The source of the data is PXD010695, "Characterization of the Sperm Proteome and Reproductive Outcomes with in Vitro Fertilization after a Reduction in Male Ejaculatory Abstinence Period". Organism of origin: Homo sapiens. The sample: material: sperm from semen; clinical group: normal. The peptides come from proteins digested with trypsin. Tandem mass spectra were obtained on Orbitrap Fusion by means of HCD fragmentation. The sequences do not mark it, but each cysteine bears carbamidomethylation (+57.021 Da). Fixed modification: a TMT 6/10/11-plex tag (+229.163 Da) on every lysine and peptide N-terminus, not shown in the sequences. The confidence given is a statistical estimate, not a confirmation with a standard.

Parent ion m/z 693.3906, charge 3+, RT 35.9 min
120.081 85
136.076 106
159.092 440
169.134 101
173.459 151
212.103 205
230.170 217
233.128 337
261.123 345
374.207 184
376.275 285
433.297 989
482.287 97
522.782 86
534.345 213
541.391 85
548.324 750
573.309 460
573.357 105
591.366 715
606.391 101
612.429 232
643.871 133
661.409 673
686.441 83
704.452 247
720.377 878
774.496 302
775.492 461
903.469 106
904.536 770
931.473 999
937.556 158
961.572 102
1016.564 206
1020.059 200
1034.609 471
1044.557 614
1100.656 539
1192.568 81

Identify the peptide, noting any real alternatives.
DLDFPNLPYLLDGK
Conf.: almost certain

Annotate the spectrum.
imm F 120.081; imm Y 136.076; int PN 212.103; tag ion 230.170; int PY-CO 233.128; int PY 261.123; int LPY 374.207; y1 376.275; y2 433.297; y3 548.324; b3 573.309; y4 661.409; b4 720.377; y5 774.496; b6 931.473; y6 937.556; a7 1016.564; y7 1034.609; b7 1044.557